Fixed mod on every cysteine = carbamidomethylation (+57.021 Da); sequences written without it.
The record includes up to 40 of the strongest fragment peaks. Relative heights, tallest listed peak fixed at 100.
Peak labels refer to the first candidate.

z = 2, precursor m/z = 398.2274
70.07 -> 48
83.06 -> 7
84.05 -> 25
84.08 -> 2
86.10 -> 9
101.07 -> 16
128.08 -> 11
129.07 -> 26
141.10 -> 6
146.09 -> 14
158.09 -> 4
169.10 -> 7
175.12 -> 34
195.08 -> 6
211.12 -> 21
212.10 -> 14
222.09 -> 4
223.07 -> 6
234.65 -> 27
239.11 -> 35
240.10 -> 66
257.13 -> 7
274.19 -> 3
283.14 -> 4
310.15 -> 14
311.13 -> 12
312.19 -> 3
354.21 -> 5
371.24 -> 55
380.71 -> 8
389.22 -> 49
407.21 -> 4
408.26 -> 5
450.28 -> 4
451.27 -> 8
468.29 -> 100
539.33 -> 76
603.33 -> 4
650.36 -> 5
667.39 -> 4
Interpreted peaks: y1 +R = 175.12; y2 +V = 274.19; y3 +P = 371.24; y4 +P = 468.29; y4^2+ = 234.65; y5 +A = 539.33; y6 +Q = 667.39; b2 +QQ = 257.13; y1-17 = 158.09; y3-17 = 354.21; y4-18 = 450.28; y4-17 = 451.27; y6-17 = 650.36; b2-18 = 239.11; b2-17 = 240.10; b3-18 = 310.15; b3-17 = 311.13; b4-18 = 407.21; b6-18 = 603.33; a1 = 101.07; p-18^2+ = 389.22; internal AP-28 = 141.10; internal AP = 169.10; imm(P) = 70.07; imm(Q-17) = 84.05
Ranking: {"QQAPPVR": "99%"}
Modifications: none
Calculated monoisotopic mass: 794.4399 Da
Mass error: +0.5 ppm
Explained intensity: 82%
Backbone bonds with an ion: 6 of 6
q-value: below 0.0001
From protein: Dihydropyrimidinase-related protein 2 (Dpysl2, O08553)
Protein positions: 526-532
Residues whose order the peaks leave open: none

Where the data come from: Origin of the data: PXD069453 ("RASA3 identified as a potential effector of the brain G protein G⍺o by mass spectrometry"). Organism(s): Mus musculus. Recorded for this sample: material: whole brain lysate immunoprecipitate; treatment: control IgG IP; extract: gel plug in-gel tryptic digest. Protein cleavage by trypsin. The peptides were measured on Q Exactive Plus.